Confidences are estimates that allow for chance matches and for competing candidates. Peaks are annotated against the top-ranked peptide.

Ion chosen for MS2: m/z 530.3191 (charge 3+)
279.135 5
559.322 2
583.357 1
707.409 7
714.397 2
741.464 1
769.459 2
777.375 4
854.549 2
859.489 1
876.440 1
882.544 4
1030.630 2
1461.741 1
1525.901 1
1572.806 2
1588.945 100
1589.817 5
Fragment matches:
707.409	y(6)
1030.630	y(9) +PII
559.322	b(4)
769.459	b(6) +PI
882.544	b(7) +I
741.464	a(6)
854.549	a(7)
1588.945	parent
Candidates, best first:
  R(+10)R(+10)PEPIIPVTQPR(+10), moderate, 80%

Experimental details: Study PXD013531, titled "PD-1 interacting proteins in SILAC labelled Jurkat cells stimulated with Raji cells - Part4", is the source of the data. Species: Homo sapiens. Sample conditions: strain: Jurkat T cells with heavy-labelled Raji B cells; material: PD-1-OST affinity-purified complexes from cell lysate; extract: Strep-Tactin affinity purification. Proteolysis: trypsin. Analysis was carried out on Orbitrap Fusion Lumos. These are deconvoluted peaks, so an ion of higher charge, the precursor included, can appear at its 1+ m/z.